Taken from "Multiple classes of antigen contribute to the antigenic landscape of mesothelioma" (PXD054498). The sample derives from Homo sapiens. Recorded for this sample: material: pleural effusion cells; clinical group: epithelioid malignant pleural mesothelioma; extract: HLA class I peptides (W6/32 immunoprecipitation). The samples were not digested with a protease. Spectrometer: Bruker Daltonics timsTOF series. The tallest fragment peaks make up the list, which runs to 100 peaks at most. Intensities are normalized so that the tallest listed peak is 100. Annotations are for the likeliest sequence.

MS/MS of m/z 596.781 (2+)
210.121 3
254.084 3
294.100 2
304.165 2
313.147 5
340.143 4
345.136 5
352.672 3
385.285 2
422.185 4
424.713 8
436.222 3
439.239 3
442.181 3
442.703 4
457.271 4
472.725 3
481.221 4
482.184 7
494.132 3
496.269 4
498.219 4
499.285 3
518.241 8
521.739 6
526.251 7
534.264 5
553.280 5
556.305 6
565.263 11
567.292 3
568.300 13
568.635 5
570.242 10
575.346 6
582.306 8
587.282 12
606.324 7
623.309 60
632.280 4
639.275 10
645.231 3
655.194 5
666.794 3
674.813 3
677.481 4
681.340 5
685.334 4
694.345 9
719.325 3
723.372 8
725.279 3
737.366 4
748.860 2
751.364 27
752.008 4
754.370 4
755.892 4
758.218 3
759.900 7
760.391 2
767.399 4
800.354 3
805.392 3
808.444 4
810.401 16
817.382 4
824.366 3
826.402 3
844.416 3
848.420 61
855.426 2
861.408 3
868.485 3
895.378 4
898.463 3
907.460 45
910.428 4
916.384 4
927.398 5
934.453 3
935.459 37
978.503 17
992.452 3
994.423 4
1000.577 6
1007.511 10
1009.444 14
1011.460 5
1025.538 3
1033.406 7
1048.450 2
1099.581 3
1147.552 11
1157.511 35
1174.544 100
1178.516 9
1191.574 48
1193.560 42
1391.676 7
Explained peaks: 313.147 (internal-SPGA); 345.136 (b3); 424.713 (y8++); 442.181 (b4); 482.184 (b5-NH3); 526.251 (y4); 570.242 (b6); 623.309 (y5); 694.345 (y6); 751.364 (y7); 848.420 (y8); 910.428 (b9); 935.459 (y9); 1011.460 (b10)
Best hit: QESPGAPSRTY
Est. probability: 99%
Alternatives: nothing close
Modified residues: none
Molecular formula: C50H77N15O19
Theoretical neutral mass: 1191.5520 Da
Intensity explained: 27%
Backbone bonds with an ion: 8 of 10
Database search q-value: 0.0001
Protein: Protein FAM162A (FAM162A, Q96A26)
Residues: 45-55
Organism: Homo sapiens
Neutral mass: 1191.547 Da